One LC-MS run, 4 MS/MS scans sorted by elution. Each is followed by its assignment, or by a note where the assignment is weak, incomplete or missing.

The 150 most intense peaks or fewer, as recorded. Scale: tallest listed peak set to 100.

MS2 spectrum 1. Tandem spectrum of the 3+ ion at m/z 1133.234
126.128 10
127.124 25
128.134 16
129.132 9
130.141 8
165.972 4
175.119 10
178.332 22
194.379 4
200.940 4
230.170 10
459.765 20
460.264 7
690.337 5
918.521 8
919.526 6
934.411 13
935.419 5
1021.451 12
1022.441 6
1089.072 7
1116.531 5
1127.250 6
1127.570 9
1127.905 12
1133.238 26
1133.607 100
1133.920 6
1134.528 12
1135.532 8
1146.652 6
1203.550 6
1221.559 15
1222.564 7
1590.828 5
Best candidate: (+229.16)-MTNNEDSLSPTSSTLSNLELDAAEK(+229.16)DR isolated at M+1
Assignment confidence: 0.85
Alternatives: something else, probability 0.15
Chemical formula: C134[13C]8H236N36[15N]2O55S
Share of listed intensity explained: 46%
Protein match: Myocardin-related transcription factor B (MRTFB, Q9ULH7)
Position in protein: 535-561
Residues whose order the peaks leave open: M1-N4, E5-D6, L8-S9, P10-D21, A22-D26
Assigned peaks: 175.119 (y1); 918.521 (y6); 459.765 (y6++); 690.337 (b4); 934.411 (b6); 1021.451 (b7); 1221.559 (b9); 1116.531 (b8-H2O); 1203.550 (b9-H2O); 230.170 (whole tag); 126.128 (reporter ion); 127.124 (reporter ion); 128.134 (reporter ion); 129.132 (reporter ion); 130.141 (reporter ion); 460.264 (y6++ iso1); 919.526 (y6 iso1); 935.419 (b6 iso1); 1222.564 (b9 iso1)

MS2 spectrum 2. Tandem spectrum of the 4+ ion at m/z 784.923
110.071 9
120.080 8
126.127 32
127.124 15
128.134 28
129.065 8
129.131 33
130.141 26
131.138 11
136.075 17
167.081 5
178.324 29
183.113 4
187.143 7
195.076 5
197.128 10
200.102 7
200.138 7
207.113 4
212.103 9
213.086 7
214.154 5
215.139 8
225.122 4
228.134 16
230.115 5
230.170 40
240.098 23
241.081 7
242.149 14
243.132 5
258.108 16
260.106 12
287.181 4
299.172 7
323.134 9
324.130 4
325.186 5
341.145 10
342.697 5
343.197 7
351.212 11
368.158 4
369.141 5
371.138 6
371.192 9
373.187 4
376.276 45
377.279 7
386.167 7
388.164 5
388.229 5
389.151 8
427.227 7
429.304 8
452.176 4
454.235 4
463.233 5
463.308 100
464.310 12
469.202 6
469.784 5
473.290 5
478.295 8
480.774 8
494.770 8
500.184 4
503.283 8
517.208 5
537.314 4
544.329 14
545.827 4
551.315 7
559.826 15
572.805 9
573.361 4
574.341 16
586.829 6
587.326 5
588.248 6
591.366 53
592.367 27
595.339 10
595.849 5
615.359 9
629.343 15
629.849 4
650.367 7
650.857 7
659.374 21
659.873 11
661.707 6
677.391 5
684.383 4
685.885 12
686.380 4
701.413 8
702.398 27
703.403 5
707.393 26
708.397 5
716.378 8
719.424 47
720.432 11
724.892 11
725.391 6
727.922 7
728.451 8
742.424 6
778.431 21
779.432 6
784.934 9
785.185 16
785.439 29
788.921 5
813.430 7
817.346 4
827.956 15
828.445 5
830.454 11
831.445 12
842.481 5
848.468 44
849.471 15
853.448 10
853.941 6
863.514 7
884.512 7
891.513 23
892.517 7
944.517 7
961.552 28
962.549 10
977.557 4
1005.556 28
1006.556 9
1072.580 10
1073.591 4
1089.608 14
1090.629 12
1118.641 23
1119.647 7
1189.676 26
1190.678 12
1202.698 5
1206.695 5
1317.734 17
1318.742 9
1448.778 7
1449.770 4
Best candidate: YAK(+229.16)DALNLAQMQEQTLQLEQQSK(+229.16)
Assignment confidence: 0.99
Chemical formula: C130[13C]8H228N34[15N]2O44S
Share of listed intensity explained: 78%
Protein match: ATPase family AAA domain-containing protein 3A (ATAD3A, Q9NVI7)
Position in protein: 70-92
Residues whose order the peaks leave open: Y1-D4, Q14-T15
Assigned peaks: 376.276 (y1); 463.308 (y2); 591.366 (y3); 719.424 (y4); 848.468 (y5); 961.552 (y6); 1089.608 (y7); 1202.698 (y8); 707.393 (b4); 778.431 (b5); 891.513 (b6); 1005.556 (b7); 503.283 (b7++); 1118.641 (b8); 559.826 (b8++); 1189.676 (b9); 595.339 (b9++); 1317.734 (b10); 659.374 (b10++); 1448.778 (b11); 724.892 (b11++); 788.921 (b12++); 853.448 (b13++); 573.361 (y3-H2O); 574.341 (y3-NH3); 287.181 (y3-H2O++); 701.413 (y4-H2O); 702.398 (y4-NH3); 351.212 (y4-H2O++); 830.454 (y5-H2O); 831.445 (y5-NH3); 944.517 (y6-NH3); 1072.580 (y7-NH3); 494.770 (b7-NH3++); 551.315 (b8-NH3++); 586.829 (b9-NH3++); 650.367 (b10-H2O++); 650.857 (b10-NH3++); 716.378 (b11-NH3++); 207.113 (a2); 863.514 (a6); 977.557 (a7); 187.143 (internal-TL-CO); 197.128 (internal-TL-H2O); 200.102 (internal-AQ); 200.138 (internal-LN-CO); 212.103 (internal-QT-H2O); 214.154 (internal-LQ-CO); 215.139 (internal-TL); 225.122 (internal-LE-H2O); 228.134 (internal-LN); 230.115 (internal-QT); 240.098 (internal-QE-H2O); 242.149 (internal-LQ); 243.132 (internal-LE); 258.108 (internal-QE); 260.106 (internal-QM); 299.172 (internal-ALN); 325.186 (internal-QTL-H2O); 343.197 (internal-QTL); 368.158 (internal-QEQ-H2O); 371.138 (internal-MQE-H2O); 371.192 (internal-QLE); 386.167 (internal-QEQ); 388.164 (internal-QMQ); 389.151 (internal-MQE); 427.227 (internal-NLAQ); 429.304 (internal-AK(+229.16)); 473.290 (internal-K(+229.16)D); 517.208 (internal-QMQE); 544.329 (internal-AK(+229.16)D); 136.075 (Imm-Y); 230.170 (whole tag); 126.127 (reporter ion); 127.124 (reporter ion); 128.134 (reporter ion); 129.131 (reporter ion); 130.141 (reporter ion); 131.138 (reporter ion); 377.279 (y1 iso1); 464.310 (y2 iso1); 587.326 (b9-NH3++ iso1); 592.367 (y3 iso1); 659.873 (b10++ iso1); 703.403 (y4-NH3 iso1); 708.397 (b4 iso1); 720.432 (y4 iso1); 725.391 (b11++ iso1); 779.432 (b5 iso1); 849.471 (y5 iso1); 892.517 (b6 iso1); 962.549 (y6 iso1); 1006.556 (b7 iso1); 1073.591 (y7-NH3 iso1); 1119.647 (b8 iso1); 1190.678 (b9 iso1); 1318.742 (b10 iso1); 1449.770 (b11 iso1)

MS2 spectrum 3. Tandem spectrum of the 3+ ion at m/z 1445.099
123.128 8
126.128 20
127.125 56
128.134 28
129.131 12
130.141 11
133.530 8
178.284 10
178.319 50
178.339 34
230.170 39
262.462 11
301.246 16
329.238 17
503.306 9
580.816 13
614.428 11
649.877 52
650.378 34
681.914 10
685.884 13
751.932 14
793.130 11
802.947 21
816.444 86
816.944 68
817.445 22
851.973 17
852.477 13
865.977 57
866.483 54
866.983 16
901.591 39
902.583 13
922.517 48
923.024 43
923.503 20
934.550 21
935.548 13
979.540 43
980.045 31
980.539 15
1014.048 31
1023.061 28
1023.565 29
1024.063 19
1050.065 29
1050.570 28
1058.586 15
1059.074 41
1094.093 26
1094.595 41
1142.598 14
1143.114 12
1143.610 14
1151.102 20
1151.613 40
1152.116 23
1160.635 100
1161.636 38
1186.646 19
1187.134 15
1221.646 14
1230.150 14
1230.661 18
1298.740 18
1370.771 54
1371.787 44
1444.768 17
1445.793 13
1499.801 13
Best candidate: (+229.16)-VGGTK(+229.16)PAGGDFGEVLNSAANASATTTEPLPEK(+229.16)TQESL isolated at M+1
Assignment confidence: 0.98
Chemical formula: C179[13C]12H310N45[15N]3O65
Share of listed intensity explained: 80%
Protein match: Tumor protein D52 (TPD52, P55327)
Position in protein: 188-224
Residues whose order the peaks leave open: G2-K5, P6-D10, F11-G12, A23-T26, P28-L29, P30-E31, K32-L37
Assigned peaks: 934.550 (y6); 1160.635 (y8); 580.816 (y8++); 1370.771 (y10); 685.884 (y10++); 1499.801 (y11); 329.238 (b1); 901.591 (b5); 1298.740 (b10); 649.877 (b10++); 751.932 (b12++); 816.444 (b13++); 865.977 (b14++); 922.517 (b15++); 979.540 (b16++); 1023.061 (b17++); 1058.586 (b18++); 1094.093 (b19++); 1151.102 (b20++); 1186.646 (b21++); 1230.150 (b22++); 1014.048 (b17-H2O++); 1050.065 (b18-NH3++); 1142.598 (b20-NH3++); 1221.646 (b22-NH3++); 301.246 (a1); 1444.768 (precursor+++); 230.170 (whole tag); 126.128 (reporter ion); 127.125 (reporter ion); 128.134 (reporter ion); 129.131 (reporter ion); 130.141 (reporter ion); 650.378 (b10++ iso1); 816.944 (b13++ iso1); 817.445 (b13++ iso2); 866.483 (b14++ iso1); 866.983 (b14++ iso2); 923.024 (b15++ iso1); 935.548 (y6 iso1); 980.045 (b16++ iso1); 980.539 (b16++ iso2); 1023.565 (b17++ iso1); 1024.063 (b17++ iso2); 1050.570 (b18-NH3++ iso1); 1094.595 (b19++ iso1); 1151.613 (b20++ iso1); 1152.116 (b20++ iso2); 1161.636 (y8 iso1); 1230.661 (b22++ iso1)

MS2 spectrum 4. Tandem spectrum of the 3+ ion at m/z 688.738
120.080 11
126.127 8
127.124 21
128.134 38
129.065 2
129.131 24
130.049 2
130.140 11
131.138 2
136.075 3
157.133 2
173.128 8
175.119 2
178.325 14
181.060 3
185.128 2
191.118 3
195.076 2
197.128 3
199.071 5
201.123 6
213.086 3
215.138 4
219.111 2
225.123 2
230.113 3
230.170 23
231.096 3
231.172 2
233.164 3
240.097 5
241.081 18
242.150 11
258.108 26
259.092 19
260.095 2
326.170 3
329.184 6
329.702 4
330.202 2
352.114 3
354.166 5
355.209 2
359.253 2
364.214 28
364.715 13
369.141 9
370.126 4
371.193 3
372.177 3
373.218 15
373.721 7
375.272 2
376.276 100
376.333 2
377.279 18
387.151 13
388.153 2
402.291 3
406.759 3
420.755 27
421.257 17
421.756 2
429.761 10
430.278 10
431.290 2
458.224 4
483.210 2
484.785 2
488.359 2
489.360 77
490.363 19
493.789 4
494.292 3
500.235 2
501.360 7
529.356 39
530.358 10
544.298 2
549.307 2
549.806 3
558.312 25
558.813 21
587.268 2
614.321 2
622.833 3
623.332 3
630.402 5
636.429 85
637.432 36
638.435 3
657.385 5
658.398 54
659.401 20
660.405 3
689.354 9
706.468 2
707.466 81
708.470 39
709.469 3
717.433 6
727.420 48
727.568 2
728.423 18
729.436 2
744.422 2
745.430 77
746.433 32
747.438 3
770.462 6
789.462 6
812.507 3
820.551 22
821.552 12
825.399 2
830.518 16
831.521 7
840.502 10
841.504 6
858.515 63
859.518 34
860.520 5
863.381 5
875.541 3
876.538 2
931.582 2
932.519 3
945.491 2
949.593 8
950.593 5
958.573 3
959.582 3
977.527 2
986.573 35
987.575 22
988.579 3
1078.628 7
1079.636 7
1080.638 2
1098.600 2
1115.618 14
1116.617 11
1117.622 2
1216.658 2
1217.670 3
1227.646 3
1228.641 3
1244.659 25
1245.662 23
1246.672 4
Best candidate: (+229.16)-K(+72.02)VESLQEEIAFLK(+229.16)
Assignment confidence: 0.75
Alternatives: something else, probability 0.25
Assigned peaks: 376.276 (y1); 489.360 (y2); 636.429 (y3); 707.466 (y4); 820.551 (y5); 949.593 (y6); 1078.628 (y7); 529.356 (b2); 658.398 (b3); 329.702 (b3++); 745.430 (b4); 373.218 (b4++); 858.515 (b5); 429.761 (b5++); 986.573 (b6); 493.789 (b6++); 1115.618 (b7); 558.312 (b7++); 1244.659 (b8); 622.833 (b8++); 359.253 (y1-NH3); 931.582 (y6-H2O); 727.420 (b4-H2O); 364.214 (b4-H2O++); 840.502 (b5-H2O); 420.755 (b5-H2O++); 484.785 (b6-H2O++); 549.307 (b7-H2O++); 614.321 (b8-NH3++); 402.291 (a1); 501.360 (a2); 630.402 (a3); 717.433 (a4); 830.518 (a5); 958.573 (a6); 1216.658 (a8); 157.133 (internal-IA-CO); 173.128 (internal-SL-CO); 185.128 (internal-IA); 191.118 (internal-AF-CO); 201.123 (internal-SL); 219.111 (internal-AF); 230.113 (internal-QE-CO); 231.096 (internal-EE-CO); 240.097 (internal-QE-H2O); 241.081 (internal-EE-H2O); 242.150 (internal-LQ); 258.108 (internal-QE); 259.092 (internal-EE); 329.184 (internal-SLQ); 354.166 (internal-EEI-H2O); 369.141 (internal-QEE-H2O); 371.193 (internal-LQE); 372.177 (internal-EEI); 387.151 (internal-QEE); 458.224 (internal-ESLQ); 500.235 (internal-LQEE); 120.080 (Imm-F); 230.170 (whole tag); 126.127 (reporter ion); 127.124 (reporter ion); 128.134 (reporter ion); 129.131 (reporter ion); 130.140 (reporter ion); 131.138 (reporter ion); 231.172 (whole tag iso1); 260.095 (internal-EE iso1); 330.202 (b3++ iso1); 364.715 (b4-H2O++ iso1); 373.721 (b4++ iso1); 377.279 (y1 iso1); 388.153 (internal-QEE iso1); 421.257 (b5-H2O++ iso1); 421.756 (b5-H2O++ iso2); 490.363 (y2 iso1); 494.292 (b6++ iso1); 530.358 (b2 iso1); 558.813 (b7++ iso1); 623.332 (b8++ iso1); 637.432 (y3 iso1); 638.435 (y3 iso2); 659.401 (b3 iso1); 660.405 (b3 iso2); 708.470 (y4 iso1); 709.469 (y4 iso2); 728.423 (b4-H2O iso1); 746.433 (b4 iso1); 747.438 (b4 iso2); 821.552 (y5 iso1); 831.521 (a5 iso1); 841.504 (b5-H2O iso1); 859.518 (b5 iso1); 860.520 (b5 iso2); 950.593 (y6 iso1); 959.582 (a6 iso1); 987.575 (b6 iso1); 988.579 (b6 iso2); 1079.636 (y7 iso1); 1080.638 (y7 iso2); 1116.617 (b7 iso1); 1117.622 (b7 iso2); 1217.670 (a8 iso1); 1245.662 (b8 iso1); 1246.672 (b8 iso2)

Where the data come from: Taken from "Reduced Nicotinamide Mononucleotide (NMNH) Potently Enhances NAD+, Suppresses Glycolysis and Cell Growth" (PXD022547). Organism: Homo sapiens. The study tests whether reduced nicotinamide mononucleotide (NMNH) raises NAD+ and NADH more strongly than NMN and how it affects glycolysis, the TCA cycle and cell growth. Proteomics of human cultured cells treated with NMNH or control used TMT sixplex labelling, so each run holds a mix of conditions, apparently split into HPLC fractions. Recorded for this sample: material: cultured cells. Proteolysis was carried out with trypsin. Note that the data were acquired on Orbitrap Fusion Lumos with HCD fragmentation.